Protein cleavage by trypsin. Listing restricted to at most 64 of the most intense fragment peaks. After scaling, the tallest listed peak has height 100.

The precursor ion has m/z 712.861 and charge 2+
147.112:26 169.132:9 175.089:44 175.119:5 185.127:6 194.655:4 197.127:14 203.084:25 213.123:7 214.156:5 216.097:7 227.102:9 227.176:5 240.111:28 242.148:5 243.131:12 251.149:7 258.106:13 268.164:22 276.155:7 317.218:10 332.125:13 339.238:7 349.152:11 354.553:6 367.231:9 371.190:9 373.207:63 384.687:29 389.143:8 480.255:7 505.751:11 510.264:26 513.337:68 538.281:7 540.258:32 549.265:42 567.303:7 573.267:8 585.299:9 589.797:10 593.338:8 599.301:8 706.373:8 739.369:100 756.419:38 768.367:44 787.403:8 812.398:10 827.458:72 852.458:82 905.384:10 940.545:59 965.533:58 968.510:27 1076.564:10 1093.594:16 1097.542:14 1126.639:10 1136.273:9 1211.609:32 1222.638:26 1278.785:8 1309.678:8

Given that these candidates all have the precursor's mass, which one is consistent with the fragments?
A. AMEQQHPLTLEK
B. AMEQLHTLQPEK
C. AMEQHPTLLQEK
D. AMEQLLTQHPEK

Candidate D.

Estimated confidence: 0.99
Peak labels: [(147.112, "y(1)"), (175.089, "a(2)"), (203.084, "b(2)"), (276.155, "y(2)"), (332.125, "b(3)"), (371.190, "int(EQL)"), (373.207, "y(3)"), (480.255, "int(LTQH)"), (510.264, "y(4)"), (573.267, "b(5)"), (739.369, "y(6)"), (787.403, "b(7)"), (852.458, "y(7)"), (965.533, "y(8)"), (1076.564, "y(9)-NH3"), (1093.594, "y(9)"), (1222.638, "y(10)")]